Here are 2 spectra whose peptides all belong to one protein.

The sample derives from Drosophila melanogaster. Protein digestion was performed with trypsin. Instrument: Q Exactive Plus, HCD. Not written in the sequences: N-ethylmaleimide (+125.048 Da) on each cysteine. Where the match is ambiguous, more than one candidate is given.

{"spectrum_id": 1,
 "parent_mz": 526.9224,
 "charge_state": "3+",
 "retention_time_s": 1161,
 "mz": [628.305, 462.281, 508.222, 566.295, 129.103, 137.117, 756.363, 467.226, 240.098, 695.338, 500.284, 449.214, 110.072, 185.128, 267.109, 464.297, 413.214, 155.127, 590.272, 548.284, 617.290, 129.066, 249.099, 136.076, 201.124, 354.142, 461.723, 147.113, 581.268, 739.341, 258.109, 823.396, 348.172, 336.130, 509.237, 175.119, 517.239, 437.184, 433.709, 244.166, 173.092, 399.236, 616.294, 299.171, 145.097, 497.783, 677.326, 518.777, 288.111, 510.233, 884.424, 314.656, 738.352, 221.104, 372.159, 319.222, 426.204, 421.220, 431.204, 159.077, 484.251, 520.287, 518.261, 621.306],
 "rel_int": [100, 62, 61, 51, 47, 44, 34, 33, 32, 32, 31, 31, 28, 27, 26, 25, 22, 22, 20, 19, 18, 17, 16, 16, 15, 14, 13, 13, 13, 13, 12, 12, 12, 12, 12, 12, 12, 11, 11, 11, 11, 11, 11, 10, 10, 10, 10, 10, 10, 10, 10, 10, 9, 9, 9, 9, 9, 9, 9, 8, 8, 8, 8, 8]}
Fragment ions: 185.128 = y1 +R[Label:13C(6)15N(4)]; 299.171 = y2 +N; 413.214 = y3 +N; 628.305 = y5 +TN; 314.656 = y5^2; 756.363 = y6 +Q; 884.424 = y7 +Q; 267.109 = b2 +EH; 354.142 = b3 +S; 467.226 = b4 +L; 566.295 = b5 +V; 695.338 = b6 +E; 348.172 = b6^2; 823.396 = b7 +Q; 510.233 = y4-NH3; 738.352 = y6-H2O; 739.341 = y6-NH3; 433.709 = y7-H2O^2; 249.099 = b2-H2O; 336.130 = b3-H2O; 449.214 = b4-H2O; 548.284 = b5-H2O; 677.326 = b6-H2O; 201.124 = internal SL; 240.098 = internal EQ-H2O; 258.109 = internal EQ; 110.072 = Imm-H
Suggested sequence: EHSLVEQQTNNNR[Label:13C(6)15N(4)] - 0.99

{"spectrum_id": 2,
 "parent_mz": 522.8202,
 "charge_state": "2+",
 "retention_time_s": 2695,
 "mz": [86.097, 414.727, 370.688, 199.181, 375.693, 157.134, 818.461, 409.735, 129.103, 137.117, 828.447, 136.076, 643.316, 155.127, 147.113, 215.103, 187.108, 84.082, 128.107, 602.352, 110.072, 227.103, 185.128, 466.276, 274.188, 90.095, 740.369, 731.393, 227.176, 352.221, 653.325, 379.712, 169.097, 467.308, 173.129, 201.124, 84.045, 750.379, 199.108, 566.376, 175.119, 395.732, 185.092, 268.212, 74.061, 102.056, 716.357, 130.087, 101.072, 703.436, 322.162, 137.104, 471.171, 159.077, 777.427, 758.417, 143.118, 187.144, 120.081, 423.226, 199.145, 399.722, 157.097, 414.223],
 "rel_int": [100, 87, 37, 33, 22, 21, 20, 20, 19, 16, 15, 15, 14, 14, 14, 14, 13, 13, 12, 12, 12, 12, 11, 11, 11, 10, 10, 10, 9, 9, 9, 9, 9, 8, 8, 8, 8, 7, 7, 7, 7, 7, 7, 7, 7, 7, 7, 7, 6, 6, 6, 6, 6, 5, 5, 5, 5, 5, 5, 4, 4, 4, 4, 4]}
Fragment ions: 155.127 = y1 +K[Label:13C(6)15N(2)]; 268.212 = y2 +L; 467.308 = y4 +AQ; 566.376 = y5 +V; 703.436 = y6 +H; 352.221 = y6^2; 818.461 = y7 +D; 409.735 = y7^2; 466.276 = y8^2 +I; 227.176 = b2 +LI; 777.427 = b7; 137.117 = y1-H2O; 199.181 = a2; 84.045 = Imm-Q-NH3; 86.097 = Imm-L/I; 101.072 = Imm-Q; 110.072 = Imm-H
Suggested sequence: LIDHVAQLK[Label:13C(6)15N(2)] - 0.99

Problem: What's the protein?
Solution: Autophagy-related 16, isoform F (Atg16, B7Z0R7).

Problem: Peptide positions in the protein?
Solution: LIDHVAQLK (37-45), EHSLVEQQTNNNR (119-131).

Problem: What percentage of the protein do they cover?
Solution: They account for 22 of the protein's 612 residues (4%).